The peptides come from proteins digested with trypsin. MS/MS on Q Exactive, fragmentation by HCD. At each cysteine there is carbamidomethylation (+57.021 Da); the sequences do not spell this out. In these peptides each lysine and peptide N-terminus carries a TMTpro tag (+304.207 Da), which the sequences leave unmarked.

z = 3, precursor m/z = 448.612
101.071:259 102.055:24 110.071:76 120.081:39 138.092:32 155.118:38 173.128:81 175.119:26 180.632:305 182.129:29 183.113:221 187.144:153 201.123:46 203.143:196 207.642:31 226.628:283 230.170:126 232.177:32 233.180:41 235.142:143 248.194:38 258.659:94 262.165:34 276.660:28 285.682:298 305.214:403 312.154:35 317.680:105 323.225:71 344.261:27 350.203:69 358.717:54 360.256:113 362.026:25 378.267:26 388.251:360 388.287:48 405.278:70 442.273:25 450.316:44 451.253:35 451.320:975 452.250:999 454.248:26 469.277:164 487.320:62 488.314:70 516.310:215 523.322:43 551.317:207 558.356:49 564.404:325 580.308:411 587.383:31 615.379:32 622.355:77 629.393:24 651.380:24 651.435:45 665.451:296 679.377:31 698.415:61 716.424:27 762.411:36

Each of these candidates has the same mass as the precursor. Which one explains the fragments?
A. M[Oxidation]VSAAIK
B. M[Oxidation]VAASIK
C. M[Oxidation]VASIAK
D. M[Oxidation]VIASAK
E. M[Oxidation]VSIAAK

B; M[Oxidation]VAASIK. Match counts for b and y ions: 4 for A, 6 for B, 4 for C, 3 for D and 3 for E.

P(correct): 98%
Fragment ions:
305.214	cleaved tag
388.251	y5-H2O^2
451.320	y1
452.250	b1
487.320	b2-CH4SO
523.322	a2
551.317	b2
558.356	b3-CH4SO
564.404	y2
622.355	b3
629.393	b4-CH4SO
651.435	y3
716.424	b5-CH4SO
762.411	b5-H2O